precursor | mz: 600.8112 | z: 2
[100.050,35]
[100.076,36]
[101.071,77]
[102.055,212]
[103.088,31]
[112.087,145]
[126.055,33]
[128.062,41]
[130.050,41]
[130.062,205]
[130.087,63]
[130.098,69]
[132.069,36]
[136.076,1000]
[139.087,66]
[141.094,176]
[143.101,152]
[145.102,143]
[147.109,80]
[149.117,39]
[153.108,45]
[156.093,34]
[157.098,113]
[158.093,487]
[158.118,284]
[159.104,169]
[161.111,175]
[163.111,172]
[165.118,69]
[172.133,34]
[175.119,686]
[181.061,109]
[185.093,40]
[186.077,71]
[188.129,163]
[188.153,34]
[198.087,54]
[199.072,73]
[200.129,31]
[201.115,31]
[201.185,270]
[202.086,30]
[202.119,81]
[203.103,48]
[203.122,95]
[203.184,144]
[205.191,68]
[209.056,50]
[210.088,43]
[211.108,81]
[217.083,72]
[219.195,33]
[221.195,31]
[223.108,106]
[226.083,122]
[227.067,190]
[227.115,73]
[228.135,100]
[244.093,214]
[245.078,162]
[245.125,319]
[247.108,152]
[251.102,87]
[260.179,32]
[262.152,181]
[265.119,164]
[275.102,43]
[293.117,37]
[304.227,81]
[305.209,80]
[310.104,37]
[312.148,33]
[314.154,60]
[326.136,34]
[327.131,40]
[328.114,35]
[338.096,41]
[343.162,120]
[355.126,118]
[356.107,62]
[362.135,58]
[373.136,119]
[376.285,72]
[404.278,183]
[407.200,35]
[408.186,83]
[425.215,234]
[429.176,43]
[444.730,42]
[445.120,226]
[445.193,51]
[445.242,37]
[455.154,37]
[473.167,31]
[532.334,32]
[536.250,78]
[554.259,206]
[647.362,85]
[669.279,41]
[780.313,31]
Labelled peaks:
- y1 +R, 175.119
- y2 +S, 262.152
- y3 +Y, 425.215
- y4 +E, 554.259
- y5 +D, 669.279
- b1 +[iTRAQ8plex]-V, 404.278
- b2 +Q, 532.334
- b3 +D, 647.362
- y1-NH3, 158.093
- y2-NH3, 245.125
- y3-H2O, 407.200
- y3-NH3, 408.186
- y4-H2O, 536.250
- y5-H2O++, 326.136
- y6-NH3, 780.313
- a1, 376.285
- int(QDE-H2O), 355.126
- int(QDE), 373.136
- imm(Q), 101.071
- imm(E), 102.055
- imm(R-NH3), 112.087
- imm(Y), 136.076
- whole tag, 305.209
Leading candidate: [iTRAQ8plex]-VQDEYSR - secure
Elemental formula: C44[13C]7H81N14[15N]O18 | Precursor neutral mass: 1199.608 Da | Order not fixed by the main ion series: none

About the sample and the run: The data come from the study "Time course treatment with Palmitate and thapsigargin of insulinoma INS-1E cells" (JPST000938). The sample was prepared from Rattus rattus. The sample: material: INS-1E insulinoma cells; strain: INS-1E. Protein cleavage by trypsin. MS2 spectra: HCD, acquired on LTQ Orbitrap Velos.